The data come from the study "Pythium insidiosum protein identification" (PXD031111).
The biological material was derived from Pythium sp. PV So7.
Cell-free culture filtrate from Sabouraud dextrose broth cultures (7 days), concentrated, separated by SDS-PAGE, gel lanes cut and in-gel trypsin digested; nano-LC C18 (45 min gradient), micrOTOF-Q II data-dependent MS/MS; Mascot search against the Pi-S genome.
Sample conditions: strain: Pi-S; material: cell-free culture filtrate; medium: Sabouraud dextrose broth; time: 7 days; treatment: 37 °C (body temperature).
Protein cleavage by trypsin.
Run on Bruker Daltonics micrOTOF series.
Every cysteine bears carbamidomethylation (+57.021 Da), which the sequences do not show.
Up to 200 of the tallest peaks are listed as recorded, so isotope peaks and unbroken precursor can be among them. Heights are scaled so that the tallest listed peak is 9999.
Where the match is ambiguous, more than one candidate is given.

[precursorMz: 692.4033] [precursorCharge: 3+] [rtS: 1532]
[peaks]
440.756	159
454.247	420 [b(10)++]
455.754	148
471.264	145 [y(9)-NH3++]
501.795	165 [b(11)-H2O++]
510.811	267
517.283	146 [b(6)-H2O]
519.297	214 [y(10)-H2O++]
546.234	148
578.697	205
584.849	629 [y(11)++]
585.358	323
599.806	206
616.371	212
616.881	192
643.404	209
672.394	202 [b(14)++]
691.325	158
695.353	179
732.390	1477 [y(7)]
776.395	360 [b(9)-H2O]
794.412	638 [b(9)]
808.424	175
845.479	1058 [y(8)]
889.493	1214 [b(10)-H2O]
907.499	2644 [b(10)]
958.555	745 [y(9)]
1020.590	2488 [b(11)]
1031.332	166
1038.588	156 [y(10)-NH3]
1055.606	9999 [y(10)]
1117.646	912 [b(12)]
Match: VIGGHAGTTILPLLSQLEGAK
Match probability: 0.90
Modifications: none | Elemental formula: C93H159N25O28 | Precursor error: +4.5 ppm | Intensity explained: 90% | Observed mass: 2074.188 Da | Order not fixed by the main ion series: V1-T9, S15-K21